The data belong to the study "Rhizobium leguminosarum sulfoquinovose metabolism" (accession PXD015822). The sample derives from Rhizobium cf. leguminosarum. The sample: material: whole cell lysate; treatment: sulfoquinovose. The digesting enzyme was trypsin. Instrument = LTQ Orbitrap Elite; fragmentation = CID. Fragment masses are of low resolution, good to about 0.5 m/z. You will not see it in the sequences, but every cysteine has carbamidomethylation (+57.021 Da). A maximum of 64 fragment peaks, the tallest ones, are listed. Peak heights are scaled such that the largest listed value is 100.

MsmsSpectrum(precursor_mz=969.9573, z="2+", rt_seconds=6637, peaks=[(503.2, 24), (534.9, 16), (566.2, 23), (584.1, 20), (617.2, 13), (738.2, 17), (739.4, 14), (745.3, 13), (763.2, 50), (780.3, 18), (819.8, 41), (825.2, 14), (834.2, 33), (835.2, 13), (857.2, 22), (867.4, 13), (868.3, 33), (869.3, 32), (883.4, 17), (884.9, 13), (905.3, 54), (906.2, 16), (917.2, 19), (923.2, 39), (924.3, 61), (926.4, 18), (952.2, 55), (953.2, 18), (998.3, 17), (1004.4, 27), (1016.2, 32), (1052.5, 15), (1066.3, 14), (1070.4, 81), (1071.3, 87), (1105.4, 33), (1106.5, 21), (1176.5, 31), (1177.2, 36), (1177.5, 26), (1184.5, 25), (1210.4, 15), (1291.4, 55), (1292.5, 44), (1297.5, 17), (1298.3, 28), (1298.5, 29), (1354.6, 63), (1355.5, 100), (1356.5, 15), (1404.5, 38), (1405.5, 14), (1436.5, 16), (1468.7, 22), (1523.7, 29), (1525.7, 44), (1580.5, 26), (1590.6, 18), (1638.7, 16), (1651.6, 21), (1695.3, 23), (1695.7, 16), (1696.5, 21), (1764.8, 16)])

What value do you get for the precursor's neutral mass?
The expression (m/z − 1.00728) × 2 evaluates to 1937.900 Da.

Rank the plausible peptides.
CGMWIDATVAASFVADPK (99%)

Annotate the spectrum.
- b4, 534.9
- b6-H2O or y7-H2O, 745.3
- b6 or y7, 763.2
- y8 or b7, 834.2
- y9, 905.3
- y9 iso1, 906.2
- b8-H2O, 917.2
- y10, 1004.4
- b9-H2O, 1016.2
- y11 or b10, 1105.4
- y12, 1176.5
- y13, 1291.4
- y13 iso1, 1292.5
- y14, 1404.5
- y14 iso1, 1405.5
- b15, 1580.5
- y15, 1590.6
- b16, 1695.7

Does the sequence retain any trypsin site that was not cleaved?
Zero missed sites.

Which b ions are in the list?
b4, b15 and b16.